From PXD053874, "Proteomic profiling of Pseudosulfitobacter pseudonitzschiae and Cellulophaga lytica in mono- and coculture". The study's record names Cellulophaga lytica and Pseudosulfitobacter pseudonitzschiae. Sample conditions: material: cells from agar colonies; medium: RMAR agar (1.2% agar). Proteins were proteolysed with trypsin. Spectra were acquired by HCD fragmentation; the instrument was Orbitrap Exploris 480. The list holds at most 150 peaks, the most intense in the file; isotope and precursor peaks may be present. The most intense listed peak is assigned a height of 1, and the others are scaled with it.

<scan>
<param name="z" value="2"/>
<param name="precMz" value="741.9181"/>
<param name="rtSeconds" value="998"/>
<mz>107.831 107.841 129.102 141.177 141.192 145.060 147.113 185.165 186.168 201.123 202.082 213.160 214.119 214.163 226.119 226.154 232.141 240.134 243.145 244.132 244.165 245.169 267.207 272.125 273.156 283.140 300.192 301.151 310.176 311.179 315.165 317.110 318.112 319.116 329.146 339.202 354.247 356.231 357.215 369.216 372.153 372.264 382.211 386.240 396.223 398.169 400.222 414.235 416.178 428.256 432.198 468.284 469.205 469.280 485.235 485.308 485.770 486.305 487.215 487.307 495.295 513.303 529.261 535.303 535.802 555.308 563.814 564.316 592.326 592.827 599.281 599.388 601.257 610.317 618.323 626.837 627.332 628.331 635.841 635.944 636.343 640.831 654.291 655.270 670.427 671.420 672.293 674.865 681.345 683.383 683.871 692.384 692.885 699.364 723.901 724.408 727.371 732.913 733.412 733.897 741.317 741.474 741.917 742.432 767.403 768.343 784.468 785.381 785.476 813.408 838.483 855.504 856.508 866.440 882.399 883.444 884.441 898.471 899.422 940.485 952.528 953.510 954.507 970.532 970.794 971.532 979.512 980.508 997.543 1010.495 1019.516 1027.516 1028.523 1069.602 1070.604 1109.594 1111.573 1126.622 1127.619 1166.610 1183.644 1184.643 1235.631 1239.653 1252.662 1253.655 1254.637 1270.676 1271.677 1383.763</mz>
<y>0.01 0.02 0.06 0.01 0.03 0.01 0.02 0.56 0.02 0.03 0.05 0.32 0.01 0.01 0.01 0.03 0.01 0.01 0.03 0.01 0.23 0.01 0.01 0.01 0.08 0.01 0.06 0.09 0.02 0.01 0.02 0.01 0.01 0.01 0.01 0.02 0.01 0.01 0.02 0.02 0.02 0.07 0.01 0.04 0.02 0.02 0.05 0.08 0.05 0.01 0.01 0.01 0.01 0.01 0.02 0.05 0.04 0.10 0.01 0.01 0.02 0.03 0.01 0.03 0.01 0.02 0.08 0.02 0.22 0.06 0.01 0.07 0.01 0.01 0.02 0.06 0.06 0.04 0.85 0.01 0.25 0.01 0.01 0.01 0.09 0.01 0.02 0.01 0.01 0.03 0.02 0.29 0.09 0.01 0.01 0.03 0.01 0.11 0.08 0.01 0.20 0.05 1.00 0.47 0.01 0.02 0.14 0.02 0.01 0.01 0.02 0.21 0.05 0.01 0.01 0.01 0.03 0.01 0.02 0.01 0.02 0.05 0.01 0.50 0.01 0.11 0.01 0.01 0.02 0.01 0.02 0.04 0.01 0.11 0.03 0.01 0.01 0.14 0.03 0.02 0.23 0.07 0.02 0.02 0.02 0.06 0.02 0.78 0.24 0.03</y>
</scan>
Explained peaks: prec(2+) 741.917, y13(2+) 635.841, y13 1270.676, a2 185.165, y9 970.532, b2 213.160, y14(2+) 692.384, y13(2+)+i 636.343, y13+i 1271.677, y12 1183.644, y2 244.165, y12(2+) 592.326, y8 855.504, y7 784.468, y11 1126.622, y9+i 971.532, y10 1069.602, prec-H2O(2+) 732.913, y4 486.305, internal SGGV 301.151, y14(2+)+i 692.885, y6 670.427, y11(2+) 563.814, b5 414.235, prec-H2O(2+)+i 733.412, y12+i 1184.643, y5 599.388, y3 372.264, y1-H2O 129.102, y13-NH3(2+) 627.332, y13-NH3 1253.655, y12(2+)+i 592.827, b3 300.192, y13-H2O(2+) 626.837, y9-NH3 953.510, y8+i 856.508, a6 485.308, internal SGG 202.082, a5 386.240, y9(2+) 485.770, y10(2+) 535.303, b6 513.303, y14-H2O(2+) 683.383, y11+i 1127.619, internal NK 243.145, b10 884.441, y10+i 1070.604, internal LS 201.123, y2-H2O 226.154, y14 1383.763, b4-H2O 339.202, y14-NH3(2+) 683.871, y12-NH3 1166.610, y13-H2O 1252.662, y11(2+)+i 564.316, a2+i 186.168, b6-H2O 495.295, internal LSGG 315.165, y1 147.113, b5-H2O 396.223, y8-NH3 838.483, b4 357.215, internal DANA 372.153, y9-H2O 952.528, b8 699.364, b9 813.408, y7+i 785.476, y9-NH3+i 954.507, b12 1111.573, y4-NH3 469.280, b2+i 214.163, y4+i 487.307, b7-H2O 610.317, y2+i 245.169, b11-NH3 980.508, y11-NH3 1109.594, internal GVD 272.125, b10-H2O 866.440, internal GGVD 329.146, internal SG 145.060, internal GGV 214.119, internal LNK 356.231, y8(2+) 428.256, y10(2+)+i 535.802
Best match: VLSGGVDANALNKPK
Match confidence: 0.99
Formula: C64H111N19O21 | Mass error: +1.0 ppm | Explained intensity: 83% | Backbone bonds with an ion: 14 of 14 | Protein match: Transcription termination factor Rho (rho, F0RGE0) | Residues: 418-432 | Precursor neutral mass: 1481.822 Da